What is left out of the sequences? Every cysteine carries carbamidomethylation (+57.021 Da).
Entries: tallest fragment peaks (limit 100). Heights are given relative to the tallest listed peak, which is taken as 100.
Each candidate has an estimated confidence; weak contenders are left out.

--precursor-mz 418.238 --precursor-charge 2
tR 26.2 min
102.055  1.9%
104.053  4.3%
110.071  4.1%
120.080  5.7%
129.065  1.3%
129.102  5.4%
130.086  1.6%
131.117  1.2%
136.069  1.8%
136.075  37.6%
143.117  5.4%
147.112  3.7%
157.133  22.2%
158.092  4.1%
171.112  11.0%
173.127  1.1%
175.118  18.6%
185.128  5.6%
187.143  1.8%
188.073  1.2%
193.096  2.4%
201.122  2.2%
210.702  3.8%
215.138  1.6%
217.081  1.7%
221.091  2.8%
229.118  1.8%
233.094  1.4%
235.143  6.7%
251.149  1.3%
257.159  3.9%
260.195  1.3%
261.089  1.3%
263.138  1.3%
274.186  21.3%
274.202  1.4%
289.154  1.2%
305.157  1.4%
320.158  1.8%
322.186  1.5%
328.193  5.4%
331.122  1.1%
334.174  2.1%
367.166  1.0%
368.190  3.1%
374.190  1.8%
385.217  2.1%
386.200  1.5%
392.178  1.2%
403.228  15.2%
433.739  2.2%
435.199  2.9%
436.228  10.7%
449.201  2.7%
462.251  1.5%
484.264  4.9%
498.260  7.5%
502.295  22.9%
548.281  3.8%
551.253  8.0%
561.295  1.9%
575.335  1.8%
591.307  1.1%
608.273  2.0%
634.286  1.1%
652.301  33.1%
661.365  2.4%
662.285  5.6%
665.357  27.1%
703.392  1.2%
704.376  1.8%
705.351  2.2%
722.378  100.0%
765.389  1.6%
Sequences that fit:
#1 IGYVEVR (0.99)
Formula: C38H62N10O11
Monoisotopic mass: 834.4600 Da
Intensity explained: 62%
Backbone bonds with an ion: 6 of 6
Measured neutral mass: 834.461 Da
Interpreted peaks:
immonium E	102.055
immonium Y	136.075
a2	143.117
y1-NH3	158.092
b2	171.112
y1	175.118
internal GY-CO	193.096
internal VE-CO	201.122
internal GY	221.091
internal VE	229.118
internal YV-CO	235.143
y2-NH3	257.159
internal YV	263.138
y2	274.186
internal GYV	320.158
b3	334.174
y3-H2O	385.217
y3-NH3	386.200
internal YVE	392.178
y3	403.228
internal GYVE	449.201
y4	502.295
y5	665.357
y6-NH3	705.351
y6	722.378

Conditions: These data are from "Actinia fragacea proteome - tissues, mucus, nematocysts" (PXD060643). Species sampled: Actinia fragacea. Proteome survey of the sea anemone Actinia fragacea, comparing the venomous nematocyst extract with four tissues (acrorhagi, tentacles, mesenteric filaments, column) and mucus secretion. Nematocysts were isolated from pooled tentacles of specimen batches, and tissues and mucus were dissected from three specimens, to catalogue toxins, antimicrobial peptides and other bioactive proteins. Sample details: extract: SDT buffer protein extract, trypsin digest. Proteins were subjected to digestion with trypsin. Instrument | Q Exactive HF.